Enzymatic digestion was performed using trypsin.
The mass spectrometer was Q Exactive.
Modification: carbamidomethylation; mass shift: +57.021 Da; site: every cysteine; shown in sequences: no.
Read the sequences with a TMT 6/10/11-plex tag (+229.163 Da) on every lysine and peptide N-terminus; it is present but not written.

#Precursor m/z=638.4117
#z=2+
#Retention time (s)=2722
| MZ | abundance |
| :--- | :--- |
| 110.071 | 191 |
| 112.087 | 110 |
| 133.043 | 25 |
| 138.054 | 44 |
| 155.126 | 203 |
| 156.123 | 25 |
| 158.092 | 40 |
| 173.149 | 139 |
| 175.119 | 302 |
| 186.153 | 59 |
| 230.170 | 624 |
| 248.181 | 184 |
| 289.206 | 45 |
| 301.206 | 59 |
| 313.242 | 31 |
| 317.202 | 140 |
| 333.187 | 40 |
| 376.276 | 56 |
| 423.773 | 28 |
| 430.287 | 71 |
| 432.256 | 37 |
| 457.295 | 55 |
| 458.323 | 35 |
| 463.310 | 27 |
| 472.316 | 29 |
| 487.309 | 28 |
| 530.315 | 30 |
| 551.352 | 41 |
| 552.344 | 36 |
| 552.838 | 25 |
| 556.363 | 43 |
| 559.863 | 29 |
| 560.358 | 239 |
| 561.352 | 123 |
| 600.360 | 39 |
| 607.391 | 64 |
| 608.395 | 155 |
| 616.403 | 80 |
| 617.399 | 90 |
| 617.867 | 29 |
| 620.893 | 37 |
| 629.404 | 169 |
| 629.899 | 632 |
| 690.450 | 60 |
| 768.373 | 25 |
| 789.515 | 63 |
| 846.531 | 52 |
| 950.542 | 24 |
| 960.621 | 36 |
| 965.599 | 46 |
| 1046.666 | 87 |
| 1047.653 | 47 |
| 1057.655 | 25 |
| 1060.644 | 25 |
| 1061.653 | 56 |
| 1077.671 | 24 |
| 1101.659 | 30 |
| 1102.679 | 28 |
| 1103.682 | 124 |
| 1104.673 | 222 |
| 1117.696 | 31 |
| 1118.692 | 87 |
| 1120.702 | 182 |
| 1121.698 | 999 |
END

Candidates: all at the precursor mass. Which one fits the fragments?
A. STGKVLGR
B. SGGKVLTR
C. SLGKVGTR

Best fit: C
Matched b and y ions stand at 3 for A, 3 for B and 11 for C.

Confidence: 0.98
Explained peaks: imm(R-NH3) 112.087, y1-NH3 158.092, y1 175.119, intact tag 230.170, a1 289.206, b1 317.202, y3 333.187, y6++ 423.773, b2 430.287, y4 432.256, b5-H2O++ 463.310, b5++ 472.316, b3 487.309, b7++ 551.352, precursor-H2O++ 629.404, precursor-NH3++ 629.899, y5 789.515, y6 846.531